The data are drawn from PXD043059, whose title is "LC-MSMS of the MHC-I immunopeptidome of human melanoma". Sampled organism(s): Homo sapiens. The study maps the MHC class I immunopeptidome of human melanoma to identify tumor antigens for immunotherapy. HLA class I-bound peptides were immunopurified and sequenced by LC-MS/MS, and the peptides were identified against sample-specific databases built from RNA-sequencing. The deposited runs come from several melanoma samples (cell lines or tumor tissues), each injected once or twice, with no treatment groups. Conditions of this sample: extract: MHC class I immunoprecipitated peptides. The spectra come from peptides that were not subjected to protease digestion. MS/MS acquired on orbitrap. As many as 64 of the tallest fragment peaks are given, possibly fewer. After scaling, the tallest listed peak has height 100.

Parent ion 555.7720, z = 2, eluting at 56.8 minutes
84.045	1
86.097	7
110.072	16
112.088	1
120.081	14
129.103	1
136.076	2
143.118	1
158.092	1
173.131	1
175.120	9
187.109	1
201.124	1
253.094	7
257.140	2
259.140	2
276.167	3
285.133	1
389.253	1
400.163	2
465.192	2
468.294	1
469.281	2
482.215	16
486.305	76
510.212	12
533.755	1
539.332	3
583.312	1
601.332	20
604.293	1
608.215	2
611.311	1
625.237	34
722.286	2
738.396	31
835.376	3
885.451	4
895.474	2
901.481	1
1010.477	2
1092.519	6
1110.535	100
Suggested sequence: [-17.0265]-QNFHDPLTR
Reliability: almost certain
Formula: C49H71N15O15 | Calculated monoisotopic mass: 1109.5254 Da | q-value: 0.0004 | From protein: Probable ribonuclease ZC3H12C (ZC3H12C, Q9C0D7) | Position in protein: 678-686 | Organism: Homo sapiens | Precursor neutral mass: 1109.529 Da
Ions assigned:
  84.05 a1
  86.10 L/I immonium
  110.07 H immonium
  112.09 R-NH3 immonium
  120.08 F immonium
  158.09 y1-NH3
  175.12 y1
  253.09 HD internal
  257.14 FH-CO internal
  259.14 y2-NH3
  276.17 y2
  285.13 FH internal
  389.25 y3
  400.16 FHD internal
  468.29 y4-H2O
  469.28 y4-NH3
  482.22 a4
  486.31 y4
  510.21 b4
  601.33 y5
  608.22 b5-NH3
  625.24 b5
  722.29 b6
  738.40 y6
  835.38 b7
  885.45 y7
  1110.54 precursor